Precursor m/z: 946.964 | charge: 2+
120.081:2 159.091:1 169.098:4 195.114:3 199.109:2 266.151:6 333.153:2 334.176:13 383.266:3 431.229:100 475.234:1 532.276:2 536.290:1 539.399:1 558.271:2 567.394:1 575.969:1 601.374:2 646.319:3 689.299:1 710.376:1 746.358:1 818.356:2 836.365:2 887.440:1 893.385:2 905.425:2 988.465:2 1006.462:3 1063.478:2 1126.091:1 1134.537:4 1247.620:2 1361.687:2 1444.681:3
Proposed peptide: FGQAATMEGIGAIGGTPPAF (99%)
Calculated mass: 1891.9138 Da; Source protein: Non-POU domain-containing octamer-binding protein (NONO, Q15233); Location: 435-454; Organism: Homo sapiens; Observed mass: 1891.913 Da; Termini: one end was not made by the enzyme; Order not shown by the fragments: F1-Q3, T6-E8, P18-F20
Labelled peaks: 431.23 [y4], 334.18 [y3], 266.15 [internal-PPA], 1134.54 [b12], 169.10 [internal-PA], 1006.46 [b10], 195.11 [internal-PP], 646.32 [y7], 1444.68 [b16-18], 893.39 [b9], 120.08 [imm. F], 836.37 [b8], 1247.62 [b13], 988.47 [b10-18], 199.11 [internal-TP], 558.27 [b6-18], 532.28 [y5], 333.15 [b3], 818.36 [b8-18], 1063.48 [b11], 689.30 [b7-18], 475.23 [b5]

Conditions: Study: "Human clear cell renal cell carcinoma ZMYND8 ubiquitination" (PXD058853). The sample was obtained from Homo sapiens. Recorded for this sample: strain: HEK293T; material: cell lysate immunoprecipitate; genotype: overexpression of tagged ZMYND8, ubiquitin and SPOP. The protein sample was treated with trypsin for digestion. Mass spectrometer: LTQ Orbitrap Elite. Note that fragments of known charge are reported as if singly charged.